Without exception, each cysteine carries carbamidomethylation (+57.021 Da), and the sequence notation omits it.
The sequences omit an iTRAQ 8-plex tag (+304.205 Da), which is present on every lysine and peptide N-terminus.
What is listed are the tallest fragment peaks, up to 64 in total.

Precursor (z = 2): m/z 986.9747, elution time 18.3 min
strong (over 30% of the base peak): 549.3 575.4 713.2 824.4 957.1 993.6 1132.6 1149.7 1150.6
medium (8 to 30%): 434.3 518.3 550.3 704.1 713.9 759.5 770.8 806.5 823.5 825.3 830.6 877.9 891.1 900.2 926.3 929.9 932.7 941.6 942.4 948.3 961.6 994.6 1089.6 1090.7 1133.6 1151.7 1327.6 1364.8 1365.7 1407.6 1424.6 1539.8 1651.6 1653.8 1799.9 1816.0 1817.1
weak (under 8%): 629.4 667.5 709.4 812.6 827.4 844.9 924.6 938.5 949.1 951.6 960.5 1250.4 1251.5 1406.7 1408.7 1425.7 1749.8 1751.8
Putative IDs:
1. EDCDRYALQSQQR | 99%
Mods: only the fixed ones
Calculated monoisotopic mass: 1971.9375 Da
Error: -1.4 ppm
Share of listed intensity explained: 63%
Cleavages seen: 10 of 12
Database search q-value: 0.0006
Source protein: 3-ketoacyl-CoA thiolase, mitochondrial (Acaa2, P13437)
Position in protein: 177-189
Order not shown by the fragments: S10-Q12
Fragment annotation: b1 434.3, y4 518.3, b2 549.3, b2 iso1 550.3, y9^2+ 575.4, y5-17 629.4, y11-18^2+ 704.1, b3 709.4, y11^2+ 713.2, y6 759.5, b4-18 806.5, y7-18 812.6, b4 824.4, b4 iso1 825.3, y7 830.6, b12^2+ 900.2, y8 993.6, y8 iso1 994.6, y9-17 1132.6, y9-17 iso1 1133.6, y9 1149.7, y9 iso1 1150.6, b8 1327.6, y11-18 1406.7, y11 1424.6, y11 iso1 1425.7, y12 1539.8, b11-17 1653.8

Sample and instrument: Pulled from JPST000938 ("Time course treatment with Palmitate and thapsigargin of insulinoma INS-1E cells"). organism=Rattus rattus. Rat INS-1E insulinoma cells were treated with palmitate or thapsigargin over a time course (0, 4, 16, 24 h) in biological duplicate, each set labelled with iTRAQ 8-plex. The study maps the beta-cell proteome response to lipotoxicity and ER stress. Recorded for this sample: material: INS-1E insulinoma cells; strain: INS-1E. Protease used: trypsin. Note that the data were acquired on LTQ Orbitrap Velos with CID fragmentation. Expect fragment mass errors of up to 0.5 m/z.